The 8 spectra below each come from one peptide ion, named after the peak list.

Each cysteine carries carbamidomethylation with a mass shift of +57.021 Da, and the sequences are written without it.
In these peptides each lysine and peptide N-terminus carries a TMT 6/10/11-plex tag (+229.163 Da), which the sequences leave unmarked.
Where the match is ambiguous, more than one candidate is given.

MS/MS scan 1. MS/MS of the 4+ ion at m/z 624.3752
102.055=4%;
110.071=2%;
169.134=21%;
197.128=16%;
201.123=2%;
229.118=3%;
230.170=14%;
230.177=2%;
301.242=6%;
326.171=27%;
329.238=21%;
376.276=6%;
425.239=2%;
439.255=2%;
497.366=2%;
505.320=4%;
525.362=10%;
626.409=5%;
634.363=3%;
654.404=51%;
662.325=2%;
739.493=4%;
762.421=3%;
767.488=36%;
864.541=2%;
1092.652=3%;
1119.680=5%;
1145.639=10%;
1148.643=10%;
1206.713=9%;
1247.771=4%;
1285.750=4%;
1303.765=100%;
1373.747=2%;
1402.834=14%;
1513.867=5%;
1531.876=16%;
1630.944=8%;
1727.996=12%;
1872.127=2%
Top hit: VPVELPVEVPSKQEEK [almost certain, 99%]
Chemical formula: C105[13C]12H195N22[15N]3O33 | Order not shown by the fragments: P2-V3
Fragment matches:
376.276: y1
505.320: y2
634.363: y3
762.421: y4
1119.680: y5
1206.713: y6
1303.765: y7
1402.834: y8
1531.876: y9
1630.944: y10
1727.996: y11
329.238: b1
525.362: b3
654.404: b4
767.488: b5
864.541: b6
1092.652: b8
1285.750: y7-H2O
1513.867: y9-H2O
301.242: a1
497.366: a3
626.409: a4
739.493: a5
169.134: PV-CO internal
197.128: PV internal
201.123: VE-CO internal
229.118: VE internal
326.171: PVE internal
425.239: PVEV internal
439.255: PVEL internal
102.055: E immonium
230.170: whole tag

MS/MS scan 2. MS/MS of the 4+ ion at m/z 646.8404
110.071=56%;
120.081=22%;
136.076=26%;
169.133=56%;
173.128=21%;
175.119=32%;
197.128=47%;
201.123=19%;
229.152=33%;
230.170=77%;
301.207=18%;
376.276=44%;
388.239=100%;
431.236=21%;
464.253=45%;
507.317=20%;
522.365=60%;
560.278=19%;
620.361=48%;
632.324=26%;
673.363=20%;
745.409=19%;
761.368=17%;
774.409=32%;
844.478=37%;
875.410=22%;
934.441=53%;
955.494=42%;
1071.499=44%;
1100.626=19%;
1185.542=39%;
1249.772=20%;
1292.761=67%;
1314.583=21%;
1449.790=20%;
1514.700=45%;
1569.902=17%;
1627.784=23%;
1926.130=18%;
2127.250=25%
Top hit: ASPYPVILSLENHCTLEQQR [almost certain, 99%]
Chemical formula: C110[13C]4H183N30[15N]O35S | Order not shown by the fragments: P3-P5, S9-L10
Fragment matches:
175.119: y1
431.236: y3
560.278: y4
673.363: y5
774.409: y6
934.441: y7
1071.499: y8
1185.542: y9
1314.583: y10
1514.700: y12
1627.784: y13
301.207: b1
388.239: b2
745.409: b5
844.478: b6
169.133: PV-CO internal
173.128: LS-CO internal
197.128: PV internal
201.123: LS internal
110.071: H immonium
136.076: Y immonium
230.170: whole tag

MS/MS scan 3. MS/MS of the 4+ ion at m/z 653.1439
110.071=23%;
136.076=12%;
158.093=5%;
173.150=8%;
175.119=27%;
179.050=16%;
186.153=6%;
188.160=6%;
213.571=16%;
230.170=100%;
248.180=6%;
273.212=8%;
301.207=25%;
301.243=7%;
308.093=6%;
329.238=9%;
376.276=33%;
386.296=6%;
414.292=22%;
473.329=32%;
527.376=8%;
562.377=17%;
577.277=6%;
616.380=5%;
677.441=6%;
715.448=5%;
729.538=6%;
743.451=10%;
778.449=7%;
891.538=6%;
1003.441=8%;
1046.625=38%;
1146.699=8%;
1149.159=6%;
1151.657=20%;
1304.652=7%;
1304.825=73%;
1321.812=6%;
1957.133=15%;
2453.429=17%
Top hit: KGLSSDLEGEKTTSLK [highly likely, 90%]
Chemical formula: C103[13C]16H205N23[15N]4O36 | Order not shown by the fragments: K1-D6, L7-E8, G9-T12, T13-L15
Fragment matches:
376.276: y1
677.441: y4
1321.812: y8
1046.625: b6
729.538: a3
230.170: whole tag

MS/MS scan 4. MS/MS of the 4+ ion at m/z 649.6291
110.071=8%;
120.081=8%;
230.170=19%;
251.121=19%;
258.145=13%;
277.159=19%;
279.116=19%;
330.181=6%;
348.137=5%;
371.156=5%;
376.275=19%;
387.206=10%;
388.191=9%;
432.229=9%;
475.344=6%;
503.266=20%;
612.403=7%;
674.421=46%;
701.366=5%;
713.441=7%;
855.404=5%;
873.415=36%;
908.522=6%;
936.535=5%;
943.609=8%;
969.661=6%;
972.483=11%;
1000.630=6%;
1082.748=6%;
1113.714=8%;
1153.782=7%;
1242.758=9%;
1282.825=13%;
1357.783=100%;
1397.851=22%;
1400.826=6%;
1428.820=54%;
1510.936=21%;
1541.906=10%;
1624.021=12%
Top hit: SDAPTGDVLLDEALKHVK [almost certain, 99%]
Chemical formula: C107[13C]12H198N25[15N]3O35 | Order not shown by the fragments: S1-D2, P4-T5, G6-D7
Fragment matches:
376.275: y1
475.344: y2
612.403: y3
969.661: y4
1082.748: y5
1153.782: y6
1282.825: y7
1397.851: y8
1510.936: y9
1624.021: y10
432.229: b2
503.266: b3
701.366: b5
873.415: b7
972.483: b8
855.404: b7-H2O
371.156: PTGD internal
110.071: H immonium
230.170: whole tag

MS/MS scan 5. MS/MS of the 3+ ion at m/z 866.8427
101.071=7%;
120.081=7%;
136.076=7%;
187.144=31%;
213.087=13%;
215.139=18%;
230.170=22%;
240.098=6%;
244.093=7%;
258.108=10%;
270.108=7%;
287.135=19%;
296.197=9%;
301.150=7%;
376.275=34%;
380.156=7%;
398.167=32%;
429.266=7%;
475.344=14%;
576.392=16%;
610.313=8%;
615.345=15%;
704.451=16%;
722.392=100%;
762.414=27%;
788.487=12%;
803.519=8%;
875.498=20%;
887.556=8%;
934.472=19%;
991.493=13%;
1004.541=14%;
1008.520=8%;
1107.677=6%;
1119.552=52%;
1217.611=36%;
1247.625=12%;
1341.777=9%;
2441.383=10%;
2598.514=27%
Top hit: LGFAGLVQEISFGTTKDK [highly likely, 90%]
Chemical formula: C111[13C]12H199N24[15N]3O33 | Order not shown by the fragments: L1-L6, Q8-I10, S11-F12, G13-D17
Fragment matches:
376.275: y1
1107.677: y6
1341.777: y8
788.487: b6
887.556: b7
2598.514: p
101.071: Q immonium
120.081: F immonium
230.170: whole tag

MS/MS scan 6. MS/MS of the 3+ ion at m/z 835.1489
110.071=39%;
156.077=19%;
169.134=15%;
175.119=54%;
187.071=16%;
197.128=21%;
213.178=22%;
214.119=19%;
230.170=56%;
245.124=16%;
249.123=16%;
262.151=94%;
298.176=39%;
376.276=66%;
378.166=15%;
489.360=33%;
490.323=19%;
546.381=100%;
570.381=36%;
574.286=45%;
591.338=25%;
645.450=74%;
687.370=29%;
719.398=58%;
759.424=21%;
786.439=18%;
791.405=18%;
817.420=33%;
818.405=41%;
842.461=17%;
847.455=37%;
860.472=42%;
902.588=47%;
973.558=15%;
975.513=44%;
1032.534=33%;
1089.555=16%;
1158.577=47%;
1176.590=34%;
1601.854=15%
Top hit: TM[Oxidation]IQQQGGSIVNVGSIVGLK [almost certain, 99%]
Chemical formula: C103[13C]8H193N27[15N]2O33S | Order not shown by the fragments: T1-I3, I10-V13, G14-I16
Fragment matches:
376.276: y1
489.360: y2
546.381: y3
645.450: y4
902.588: y7
591.338: b3
719.398: b4
847.455: b5
975.513: b6
1032.534: b7
1089.555: b8
1176.590: b9
1601.854: b13
1158.577: b9-H2O
214.119: VN internal
230.170: whole tag

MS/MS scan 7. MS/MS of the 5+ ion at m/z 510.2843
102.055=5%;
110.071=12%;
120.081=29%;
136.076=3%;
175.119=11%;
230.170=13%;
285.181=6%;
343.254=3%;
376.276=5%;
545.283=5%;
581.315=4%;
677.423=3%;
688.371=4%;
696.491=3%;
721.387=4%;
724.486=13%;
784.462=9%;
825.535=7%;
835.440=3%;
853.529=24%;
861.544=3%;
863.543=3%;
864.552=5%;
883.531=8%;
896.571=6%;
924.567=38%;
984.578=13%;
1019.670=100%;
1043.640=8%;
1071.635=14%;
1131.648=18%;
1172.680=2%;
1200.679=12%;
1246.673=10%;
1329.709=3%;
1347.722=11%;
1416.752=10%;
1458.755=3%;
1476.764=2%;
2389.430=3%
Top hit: KHEAFETDFTVHKDR [almost certain, 99%]
Chemical formula: C106[13C]12H182N27[15N]3O32 | Order not shown by the fragments: K1-H2, H12-D14
Fragment matches:
175.119: y1
784.462: y4
883.531: y5
984.578: y6
1131.648: y7
1246.673: y8
1347.722: y9
1476.764: y10
724.486: b2
853.529: b3
285.181: b3(3+)
924.567: b4
1071.635: b5
1200.679: b6
1416.752: b8
1329.709: y9-H2O
1458.755: y10-H2O
696.491: a2
825.535: a3
896.571: a4
1043.640: a5
1172.680: a6
102.055: E immonium
110.071: H immonium
120.081: F immonium
230.170: whole tag

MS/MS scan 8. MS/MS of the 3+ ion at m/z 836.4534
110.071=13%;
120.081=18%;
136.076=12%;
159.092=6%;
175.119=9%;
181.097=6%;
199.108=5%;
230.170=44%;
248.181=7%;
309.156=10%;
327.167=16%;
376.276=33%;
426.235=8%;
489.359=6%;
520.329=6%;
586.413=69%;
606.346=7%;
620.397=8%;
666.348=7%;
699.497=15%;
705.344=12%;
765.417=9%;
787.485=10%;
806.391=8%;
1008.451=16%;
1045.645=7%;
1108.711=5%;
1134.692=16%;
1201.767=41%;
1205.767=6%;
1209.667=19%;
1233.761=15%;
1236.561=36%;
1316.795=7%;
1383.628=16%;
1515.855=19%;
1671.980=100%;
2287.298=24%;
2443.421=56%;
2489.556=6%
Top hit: ECSVTSDLDFPTQVIPLK [almost certain, 99%]
Chemical formula: C106[13C]8H185N23[15N]2O35S | Order not shown by the fragments: E1-V4, S6-D7, L8-D9, P11-V14
Fragment matches:
376.276: y1
489.359: y2
586.413: y3
699.497: y4
705.344: b4
806.391: b5
1008.451: b7
1236.561: b9
1383.628: b10
309.156: PTQ-H2O internal
327.167: PTQ internal
426.235: PTQV internal
120.081: F immonium
230.170: whole tag

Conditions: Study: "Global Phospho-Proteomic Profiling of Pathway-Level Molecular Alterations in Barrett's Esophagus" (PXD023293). The origin of the sample is Homo sapiens. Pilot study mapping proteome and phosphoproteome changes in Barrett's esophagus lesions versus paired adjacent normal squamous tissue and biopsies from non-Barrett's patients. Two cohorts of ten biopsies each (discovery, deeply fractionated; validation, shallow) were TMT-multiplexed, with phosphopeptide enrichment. For digestion, trypsin was used. Instrument used: Q Exactive HF-X. Charge deconvolution was applied to those fragments whose charge was readable.